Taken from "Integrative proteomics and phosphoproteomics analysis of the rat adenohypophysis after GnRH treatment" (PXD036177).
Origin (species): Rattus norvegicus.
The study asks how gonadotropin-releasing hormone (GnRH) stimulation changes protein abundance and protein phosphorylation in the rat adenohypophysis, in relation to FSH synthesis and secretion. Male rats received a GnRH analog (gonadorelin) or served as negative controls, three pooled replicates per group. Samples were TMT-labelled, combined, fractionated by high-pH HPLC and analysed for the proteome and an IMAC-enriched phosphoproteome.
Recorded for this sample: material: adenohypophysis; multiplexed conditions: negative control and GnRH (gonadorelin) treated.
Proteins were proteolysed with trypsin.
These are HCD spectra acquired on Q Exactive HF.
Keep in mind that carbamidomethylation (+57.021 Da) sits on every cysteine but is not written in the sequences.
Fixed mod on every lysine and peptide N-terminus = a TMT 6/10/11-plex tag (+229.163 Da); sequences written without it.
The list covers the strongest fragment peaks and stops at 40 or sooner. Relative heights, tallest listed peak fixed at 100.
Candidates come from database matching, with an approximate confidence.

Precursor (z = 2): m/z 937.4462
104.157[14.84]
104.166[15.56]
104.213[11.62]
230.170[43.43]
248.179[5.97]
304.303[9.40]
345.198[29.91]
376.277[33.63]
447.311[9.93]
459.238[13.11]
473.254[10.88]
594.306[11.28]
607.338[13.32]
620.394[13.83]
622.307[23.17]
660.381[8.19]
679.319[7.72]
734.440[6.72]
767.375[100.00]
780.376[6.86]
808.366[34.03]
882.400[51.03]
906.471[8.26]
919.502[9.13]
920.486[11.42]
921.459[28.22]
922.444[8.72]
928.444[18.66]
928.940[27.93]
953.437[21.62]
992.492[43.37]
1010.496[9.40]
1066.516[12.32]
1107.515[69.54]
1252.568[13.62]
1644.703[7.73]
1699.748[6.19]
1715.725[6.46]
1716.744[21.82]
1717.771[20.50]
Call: DNYGELADCCAK
Estimated probability: 99%
Competing matches: none in contention
Elemental formula: C72[13C]8H126N18[15N]2O27S2
Error: +1.4 ppm
From protein: Albumin (Alb, P02770)
Location: 106-117
Interpreted peaks: 230.170: cleaved tag, 345.198: b(1), 376.277: y(1), 447.311: y(2), 459.238: b(2), 594.306: a(3), 607.338: y(3), 622.307: b(3), 679.319: b(4), 767.375: y(4), 780.376: a(5), 808.366: b(5), 882.400: y(5), 921.459: b(6), 928.444: prec-18^2+, 928.940: prec-17^2+, 953.437: y(6), 992.492: b(7), 1066.516: y(7), 1107.515: b(8), 1252.568: y(9)